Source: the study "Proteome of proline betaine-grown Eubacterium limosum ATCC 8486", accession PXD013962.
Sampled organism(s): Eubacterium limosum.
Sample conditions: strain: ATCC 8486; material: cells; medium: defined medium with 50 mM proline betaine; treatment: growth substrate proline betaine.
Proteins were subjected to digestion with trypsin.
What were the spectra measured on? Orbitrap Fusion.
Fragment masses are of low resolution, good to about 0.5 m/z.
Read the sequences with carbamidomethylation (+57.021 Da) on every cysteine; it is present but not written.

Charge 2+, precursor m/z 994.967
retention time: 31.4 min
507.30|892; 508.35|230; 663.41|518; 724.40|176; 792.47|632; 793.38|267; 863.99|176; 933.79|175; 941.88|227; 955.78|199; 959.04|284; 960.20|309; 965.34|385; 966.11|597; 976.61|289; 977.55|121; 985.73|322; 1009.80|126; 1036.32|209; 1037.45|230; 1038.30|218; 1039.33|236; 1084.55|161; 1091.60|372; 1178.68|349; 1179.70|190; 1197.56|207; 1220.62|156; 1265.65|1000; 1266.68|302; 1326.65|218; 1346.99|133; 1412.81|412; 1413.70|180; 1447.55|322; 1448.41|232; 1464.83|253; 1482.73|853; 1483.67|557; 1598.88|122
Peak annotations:
* 507.30 = y4
* 663.41 = y6
* 792.47 = y7
* 976.61 = y9
* 1091.60 = y10
* 1178.68 = y11
* 1265.65 = y12
* 1412.81 = y13
* 1598.88 = y15
* 863.99 = y17²⁺
* 724.40 = b7
* 1084.55 = b11
* 1197.56 = b12
* 1326.65 = b13
* 1482.73 = b15
* 985.73 = precursor-H2O²⁺
* 508.35 = y4 iso1
* 977.55 = y9 iso1
* 1179.70 = y11 iso1
* 1266.68 = y12 iso1
* 1413.70 = y13 iso1
Rank 1: YVGADAFSSDAIEGVSICK (confident)
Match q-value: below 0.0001
From protein: Cobalamin-binding protein (B2M23_02130, A0AAC9W139)
Residues: 186-204
Taxon: Eubacterium limosum
Observed mass: 1987.919 Da
Order not shown by the fragments: Y1-V2, G3-A4, D5-A6, G14-V15, S16-K19